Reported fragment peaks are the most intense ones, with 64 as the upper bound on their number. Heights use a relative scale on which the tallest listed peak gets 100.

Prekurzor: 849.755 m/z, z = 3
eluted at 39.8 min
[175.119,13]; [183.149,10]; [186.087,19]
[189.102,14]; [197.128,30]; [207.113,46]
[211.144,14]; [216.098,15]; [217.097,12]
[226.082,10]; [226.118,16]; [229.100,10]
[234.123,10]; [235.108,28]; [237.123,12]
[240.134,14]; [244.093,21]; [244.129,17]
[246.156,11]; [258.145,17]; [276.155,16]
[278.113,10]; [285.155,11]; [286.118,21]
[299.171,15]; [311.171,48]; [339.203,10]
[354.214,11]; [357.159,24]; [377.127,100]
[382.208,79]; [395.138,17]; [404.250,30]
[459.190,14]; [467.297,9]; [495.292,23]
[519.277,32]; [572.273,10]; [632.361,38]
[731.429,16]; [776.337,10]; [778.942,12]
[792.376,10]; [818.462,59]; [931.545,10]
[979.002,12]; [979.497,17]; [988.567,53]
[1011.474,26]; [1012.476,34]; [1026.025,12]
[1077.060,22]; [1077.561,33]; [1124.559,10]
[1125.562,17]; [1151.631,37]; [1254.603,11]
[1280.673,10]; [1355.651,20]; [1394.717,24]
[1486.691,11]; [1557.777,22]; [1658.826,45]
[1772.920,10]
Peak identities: 276.155 -> y2; 404.250 -> y3; 519.277 -> y4; 632.361 -> y5; 731.429 -> y6; 818.462 -> y7; 931.545 -> y8; 988.567 -> y9; 1151.631 -> y10; 1280.673 -> y11; 1394.717 -> y12; 1557.777 -> y13; 1658.826 -> y14; 979.002 -> y17^2+; 1077.060 -> y19^2+; 235.108 -> b2; 395.138 -> b3; 776.337 -> b7; 258.145 -> y2-H2O; 217.097 -> b2-H2O; 377.127 -> b3-H2O; 207.113 -> a2; 186.087 -> NA internal; 197.128 -> PV internal; 216.098 -> NE-CO internal; 226.082 -> NE-H2O internal; 244.093 -> NE internal; 244.129 -> DK internal; 278.113 -> YN internal; 285.155 -> VNA internal; 299.171 -> NAI internal; 311.171 -> PVN internal; 357.159 -> C(+57.02)PV internal; 382.208 -> PVNA internal; 495.292 -> PVNAI internal; 979.497 -> y17^2+ isotope; 1077.561 -> y19^2+ isotope
Leading candidate: FSC(+57.02)PVNAITYNEYGISVIDKEK (prob. 99%)
Modified residues: carbamidomethylation on C3; Calculated mass: 2546.2363 Da; Backbone bonds with an ion: 17 of 21; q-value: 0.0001

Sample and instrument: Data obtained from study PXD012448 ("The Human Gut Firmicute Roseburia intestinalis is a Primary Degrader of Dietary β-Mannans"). The sample comes from Roseburia intestinalis L1-82. Recorded for this sample: strain: L1-82; genome: PRJNA30005; medium: YCFA with 0.5% glucose; time: mid-exponential phase. Digestion of the proteins employed trypsin. How were the spectra acquired? On Q Exactive, using HCD.